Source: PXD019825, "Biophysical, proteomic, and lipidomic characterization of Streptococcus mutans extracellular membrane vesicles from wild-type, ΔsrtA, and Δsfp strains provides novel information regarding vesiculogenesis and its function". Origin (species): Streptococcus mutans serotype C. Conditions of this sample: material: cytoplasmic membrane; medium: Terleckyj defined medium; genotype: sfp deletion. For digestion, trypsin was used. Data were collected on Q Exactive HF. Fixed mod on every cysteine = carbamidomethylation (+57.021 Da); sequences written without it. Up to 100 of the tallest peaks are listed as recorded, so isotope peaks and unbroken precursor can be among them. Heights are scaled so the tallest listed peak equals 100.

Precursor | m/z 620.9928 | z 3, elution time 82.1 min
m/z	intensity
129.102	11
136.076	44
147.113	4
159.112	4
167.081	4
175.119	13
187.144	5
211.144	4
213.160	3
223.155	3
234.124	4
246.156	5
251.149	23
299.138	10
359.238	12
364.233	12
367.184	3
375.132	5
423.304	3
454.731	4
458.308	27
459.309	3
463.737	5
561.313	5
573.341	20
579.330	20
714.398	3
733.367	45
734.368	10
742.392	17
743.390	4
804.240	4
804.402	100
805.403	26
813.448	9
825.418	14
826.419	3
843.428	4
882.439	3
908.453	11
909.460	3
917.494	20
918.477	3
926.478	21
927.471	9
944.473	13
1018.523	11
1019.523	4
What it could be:
- LHIGSAYTTIACDVLAR (confidence 0.99)
Formula: C81H133N23O25S
Monoisotopic mass: 1859.9564 Da
Mass error: +0.1 ppm
Share of listed intensity explained: 83%
Cleavages seen: 13 of 16
Measured neutral mass: 1859.957 Da
Residues whose order the peaks leave open: L1-H2, G4-A6
Matched peaks: 136.08 is immonium Y; 175.12 is y1; 213.16 is internal VL; 223.16 is a2; 246.16 is y2; 251.15 is b2; 359.24 is y3; 364.23 is b3; 367.18 is y6²⁺; 375.13 is internal CDV; 458.31 is y4; 459.31 is y4 isotope; 463.74 is b9-H2O²⁺; 561.31 is b6-H2O; 573.34 is y5; 579.33 is b6; 733.37 is y6; 734.37 is y6 isotope; 742.39 is b7; 743.39 is b7 isotope; 804.40 is y7; 805.40 is y7 isotope; 825.42 is b8-H2O; 826.42 is b8-H2O isotope; 843.43 is b8; 917.49 is y8; 926.48 is b9-H2O; 944.47 is b9; 1018.52 is y9; 1019.52 is y9 isotope